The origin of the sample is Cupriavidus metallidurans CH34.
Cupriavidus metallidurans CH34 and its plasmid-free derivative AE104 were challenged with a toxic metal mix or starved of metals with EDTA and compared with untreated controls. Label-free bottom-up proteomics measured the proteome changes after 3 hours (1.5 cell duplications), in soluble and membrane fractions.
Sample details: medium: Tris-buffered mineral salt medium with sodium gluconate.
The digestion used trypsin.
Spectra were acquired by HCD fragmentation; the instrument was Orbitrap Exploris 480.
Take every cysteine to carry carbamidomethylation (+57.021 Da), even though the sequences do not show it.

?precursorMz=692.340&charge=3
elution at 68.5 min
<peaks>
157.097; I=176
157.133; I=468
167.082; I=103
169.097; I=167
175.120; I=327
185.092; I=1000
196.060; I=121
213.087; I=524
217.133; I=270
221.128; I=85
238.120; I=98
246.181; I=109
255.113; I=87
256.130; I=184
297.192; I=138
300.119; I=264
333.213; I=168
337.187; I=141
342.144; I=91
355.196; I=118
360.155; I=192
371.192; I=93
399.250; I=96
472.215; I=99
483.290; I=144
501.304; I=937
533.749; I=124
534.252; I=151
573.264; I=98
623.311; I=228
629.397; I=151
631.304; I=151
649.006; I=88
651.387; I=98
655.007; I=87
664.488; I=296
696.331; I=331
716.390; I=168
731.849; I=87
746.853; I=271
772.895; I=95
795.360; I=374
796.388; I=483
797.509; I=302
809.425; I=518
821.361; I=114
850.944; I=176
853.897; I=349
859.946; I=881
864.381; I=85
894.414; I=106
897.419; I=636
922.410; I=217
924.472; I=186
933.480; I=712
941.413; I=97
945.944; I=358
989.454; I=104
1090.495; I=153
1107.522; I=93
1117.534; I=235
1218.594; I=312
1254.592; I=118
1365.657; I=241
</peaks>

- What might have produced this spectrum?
  AIPSDVTPLDRN(+0.98)GDGYVER
Certainty: secure

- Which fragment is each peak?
  - 157.133: a2
- 175.120: y1
- 300.119: internal PSD
- 533.749: y9 2+
- 534.252: y9 2+ 13C
- 623.311: y5
- 696.331: y12 2+
- 746.853: y13 2+
- 795.360: y7
- 796.388: y14 2+
- 853.897: y15 2+
- 897.419: y16 2+
- 945.944: y17 2+

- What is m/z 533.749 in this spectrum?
  The ion y9 2+ accounts for m/z 533.749: the last 9 residues (RNGDGYVER), charge 2+.

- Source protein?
  PilY1, Type IV fimbrial biogenesis protein (Signal peptide) (pilY1, Q1LBC8), residues 821 to 839.